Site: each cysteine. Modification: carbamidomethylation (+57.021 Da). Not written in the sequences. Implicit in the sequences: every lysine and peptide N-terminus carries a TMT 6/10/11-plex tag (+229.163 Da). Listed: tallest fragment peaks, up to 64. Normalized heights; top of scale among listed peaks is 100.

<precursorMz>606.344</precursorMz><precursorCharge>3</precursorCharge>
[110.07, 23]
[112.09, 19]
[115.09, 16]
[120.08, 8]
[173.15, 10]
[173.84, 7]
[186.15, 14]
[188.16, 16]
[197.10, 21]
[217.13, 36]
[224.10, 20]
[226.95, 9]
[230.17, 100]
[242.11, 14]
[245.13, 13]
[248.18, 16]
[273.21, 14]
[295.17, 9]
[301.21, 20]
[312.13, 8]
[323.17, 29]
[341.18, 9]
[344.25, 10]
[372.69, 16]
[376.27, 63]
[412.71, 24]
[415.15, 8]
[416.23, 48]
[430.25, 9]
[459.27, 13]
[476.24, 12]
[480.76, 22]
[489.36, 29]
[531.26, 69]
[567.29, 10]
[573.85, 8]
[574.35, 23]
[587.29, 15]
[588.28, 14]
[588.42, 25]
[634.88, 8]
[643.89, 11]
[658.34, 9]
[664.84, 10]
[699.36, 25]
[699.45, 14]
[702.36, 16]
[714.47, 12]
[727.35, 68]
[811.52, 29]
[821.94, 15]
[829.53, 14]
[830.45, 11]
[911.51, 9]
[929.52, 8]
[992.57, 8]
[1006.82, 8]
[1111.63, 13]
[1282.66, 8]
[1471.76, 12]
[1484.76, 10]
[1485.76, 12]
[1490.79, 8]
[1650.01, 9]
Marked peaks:
ion	m/z
y1 +K	376.27
y2 +I	489.36
y3 +V	588.42
y5 +P(ox)Q	829.53
y9++	643.89
b1 +A	301.21
b2 +D	416.23
b3 +D	531.26
b4 +G	588.28
b5++ +R	372.69
b10++	664.84
y4-NH3	699.45
b5-NH3	727.35
b6-NH3++	412.71
a1	273.21
internal P(ox)QV	341.18
Imm-R-NH3	112.09
Imm-F	120.08
tag ion	230.17
Best match: ADDGRPFP(ox)QVIK (confidence 75%) or something unlisted (confidence 25%)
Observed mass: 1816.010 Da

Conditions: The peptides come from proteins digested with trypsin. MS/MS fragmentation: HCD.